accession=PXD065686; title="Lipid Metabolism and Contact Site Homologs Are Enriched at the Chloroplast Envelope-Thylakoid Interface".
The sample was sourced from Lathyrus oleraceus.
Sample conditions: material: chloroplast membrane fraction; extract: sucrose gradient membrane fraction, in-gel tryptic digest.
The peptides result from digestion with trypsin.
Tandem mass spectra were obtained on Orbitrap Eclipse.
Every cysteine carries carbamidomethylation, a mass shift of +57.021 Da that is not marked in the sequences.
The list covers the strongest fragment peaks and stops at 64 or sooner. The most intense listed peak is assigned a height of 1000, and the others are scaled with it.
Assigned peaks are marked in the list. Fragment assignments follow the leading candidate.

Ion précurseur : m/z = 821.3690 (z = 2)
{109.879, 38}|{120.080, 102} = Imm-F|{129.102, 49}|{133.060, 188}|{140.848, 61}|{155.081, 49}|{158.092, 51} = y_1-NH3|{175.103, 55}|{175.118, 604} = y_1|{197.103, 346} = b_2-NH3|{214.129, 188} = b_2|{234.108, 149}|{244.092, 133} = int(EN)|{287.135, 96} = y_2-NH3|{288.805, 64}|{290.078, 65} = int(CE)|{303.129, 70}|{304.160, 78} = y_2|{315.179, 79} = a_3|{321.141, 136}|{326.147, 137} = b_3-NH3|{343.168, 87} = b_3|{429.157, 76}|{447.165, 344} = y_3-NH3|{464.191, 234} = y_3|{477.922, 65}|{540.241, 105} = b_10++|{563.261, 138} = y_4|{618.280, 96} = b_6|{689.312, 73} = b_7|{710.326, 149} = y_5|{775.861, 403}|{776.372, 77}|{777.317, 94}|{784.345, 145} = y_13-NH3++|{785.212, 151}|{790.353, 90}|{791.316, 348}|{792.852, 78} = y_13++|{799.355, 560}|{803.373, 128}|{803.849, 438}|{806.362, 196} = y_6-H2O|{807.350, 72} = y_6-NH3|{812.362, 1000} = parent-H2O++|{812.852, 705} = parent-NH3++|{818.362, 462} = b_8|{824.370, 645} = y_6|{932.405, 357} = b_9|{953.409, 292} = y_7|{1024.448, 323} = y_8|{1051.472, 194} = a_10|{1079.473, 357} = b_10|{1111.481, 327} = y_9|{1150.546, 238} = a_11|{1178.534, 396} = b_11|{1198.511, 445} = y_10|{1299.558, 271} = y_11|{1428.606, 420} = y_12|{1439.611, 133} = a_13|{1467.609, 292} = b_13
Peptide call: GRETSSAENFVCER [99%]
Modified residues: only the fixed ones | Error: +1.3 ppm | Bond coverage: 13 of 13